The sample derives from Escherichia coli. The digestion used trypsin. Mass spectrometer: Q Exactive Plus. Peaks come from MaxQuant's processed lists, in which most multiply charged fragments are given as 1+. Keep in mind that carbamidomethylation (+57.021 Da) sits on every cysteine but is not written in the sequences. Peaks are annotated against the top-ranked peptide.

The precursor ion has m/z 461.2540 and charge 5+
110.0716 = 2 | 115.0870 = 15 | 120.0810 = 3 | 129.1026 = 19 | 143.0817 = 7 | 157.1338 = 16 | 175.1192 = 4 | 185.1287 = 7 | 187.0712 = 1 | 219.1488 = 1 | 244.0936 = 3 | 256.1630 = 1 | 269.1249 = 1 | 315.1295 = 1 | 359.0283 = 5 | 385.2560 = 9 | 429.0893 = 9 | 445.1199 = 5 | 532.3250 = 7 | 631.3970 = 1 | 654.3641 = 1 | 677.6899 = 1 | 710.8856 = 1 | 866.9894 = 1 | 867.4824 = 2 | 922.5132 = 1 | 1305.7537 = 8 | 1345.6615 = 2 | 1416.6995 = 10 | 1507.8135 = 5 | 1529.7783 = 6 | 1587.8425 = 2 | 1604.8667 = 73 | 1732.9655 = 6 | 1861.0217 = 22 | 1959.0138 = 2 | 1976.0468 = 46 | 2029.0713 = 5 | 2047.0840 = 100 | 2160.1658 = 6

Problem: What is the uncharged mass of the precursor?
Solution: Computed: 2301.234 Da. Method: (m/z − 1.00728) × 5.

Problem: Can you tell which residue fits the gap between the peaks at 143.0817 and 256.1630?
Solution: The observed gap, 113.0813, agrees with the residue mass of leucine or isoleucine (L/I), 113.0841.

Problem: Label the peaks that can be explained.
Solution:
* 175.1192 = y1
* 385.2560 = y3
* 532.3250 = y4
* 631.3970 = y5
* 1305.7537 = y11
* 1507.8135 = y13
* 1604.8667 = y14
* 1732.9655 = y15
* 866.9894 = y15++
* 1861.0217 = y17
* 1976.0468 = y18
* 2047.0840 = y19
* 2160.1658 = y20
* 143.0817 = b2
* 256.1630 = b3
* 1587.8425 = y14-NH3
* 1959.0138 = y18-NH3
* 2029.0713 = y19-H2O
* 115.0870 = a2
* 157.1338 = int(AI-CO)
* 185.1287 = int(AI)
* 187.0712 = int(AD)
* 244.0936 = int(ADG)
* 315.1295 = int(ADGA)
* 110.0716 = imm H
* 120.0810 = imm F

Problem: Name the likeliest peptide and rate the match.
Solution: AAIADGAKPSDLNRPGHVFPLR
Chance of being right: 99%